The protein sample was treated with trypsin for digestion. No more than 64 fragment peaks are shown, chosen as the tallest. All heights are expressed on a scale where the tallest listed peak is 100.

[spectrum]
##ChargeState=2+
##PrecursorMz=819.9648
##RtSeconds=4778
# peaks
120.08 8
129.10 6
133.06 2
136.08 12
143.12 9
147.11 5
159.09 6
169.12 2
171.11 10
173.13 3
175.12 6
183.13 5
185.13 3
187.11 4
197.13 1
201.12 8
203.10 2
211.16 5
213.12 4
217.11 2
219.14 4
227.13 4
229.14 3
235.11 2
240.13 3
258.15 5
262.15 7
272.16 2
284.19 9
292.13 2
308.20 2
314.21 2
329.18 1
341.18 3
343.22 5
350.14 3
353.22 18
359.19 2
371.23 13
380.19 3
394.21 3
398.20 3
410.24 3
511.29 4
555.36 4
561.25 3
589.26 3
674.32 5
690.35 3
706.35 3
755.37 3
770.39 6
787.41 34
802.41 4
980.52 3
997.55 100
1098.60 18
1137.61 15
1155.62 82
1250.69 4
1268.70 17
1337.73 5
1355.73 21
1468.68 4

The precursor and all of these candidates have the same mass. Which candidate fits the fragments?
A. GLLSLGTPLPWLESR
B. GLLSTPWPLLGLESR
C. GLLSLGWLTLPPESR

Option A: GLLSLGTPLPWLESR. Matching the b and y ions to the spectrum gives 11 for A, 6 for B and 8 for C.

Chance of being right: 0.99
Annotation: {"y1": 175.12, "y2": 262.15, "y5": 690.35, "y6": 787.41, "y8": 997.55, "y9": 1098.60, "y10": 1155.62, "y11": 1268.70, "y12": 1355.73, "b2": 171.11, "b4": 371.23, "y6-NH3": 770.39, "y8-NH3": 980.52, "y10-H2O": 1137.61, "y11-H2O": 1250.69, "y12-H2O": 1337.73, "b4-H2O": 353.22, "a2": 143.12, "internal LS-CO": 173.13, "internal LS": 201.12, "internal SLG": 258.15, "internal LGT": 272.16, "internal PLP": 308.20, "internal LLS": 314.21, "internal SLGT": 359.19, "imm. W": 159.09}